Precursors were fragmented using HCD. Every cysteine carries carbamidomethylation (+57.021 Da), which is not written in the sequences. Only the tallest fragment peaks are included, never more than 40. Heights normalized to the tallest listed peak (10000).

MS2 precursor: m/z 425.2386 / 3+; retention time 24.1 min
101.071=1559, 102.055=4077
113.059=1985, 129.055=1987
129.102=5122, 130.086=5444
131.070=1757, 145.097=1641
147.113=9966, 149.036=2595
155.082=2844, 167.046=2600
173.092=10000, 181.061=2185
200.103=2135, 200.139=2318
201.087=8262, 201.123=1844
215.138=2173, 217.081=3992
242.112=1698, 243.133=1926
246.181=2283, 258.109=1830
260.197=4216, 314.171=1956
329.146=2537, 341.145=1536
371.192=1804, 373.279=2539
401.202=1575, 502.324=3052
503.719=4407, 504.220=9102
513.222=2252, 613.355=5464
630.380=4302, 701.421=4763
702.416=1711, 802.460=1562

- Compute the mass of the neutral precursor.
  M = (m/z − 1.00728) × 3 = 1272.694 Da.

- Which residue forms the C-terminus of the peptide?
  Lysine, K.

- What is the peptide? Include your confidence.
  AELSATAQEIIK
Estimated probability: 0.99
Could also be: n/a

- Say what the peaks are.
  147.11: y1, 260.20: y2, 373.28: y3, 502.32: y4, 630.38: y5, 701.42: y6, 802.46: y7, 201.09: b2, 314.17: b3, 401.20: b4, 129.10: y1-H2O, 130.09: y1-NH3, 613.36: y5-NH3, 173.09: a2, 200.10: AQ internal, 201.12: LS internal, 215.14: EL-CO internal, 243.13: EL internal, 258.11: QE internal, 329.15: AQE internal, 371.19: QEI internal, 101.07: imm(Q), 102.06: imm(E)

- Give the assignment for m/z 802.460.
  The peak at m/z 802.460 is assigned to y7, which represents the last 7 residues (TAQEIIK), charge 1+.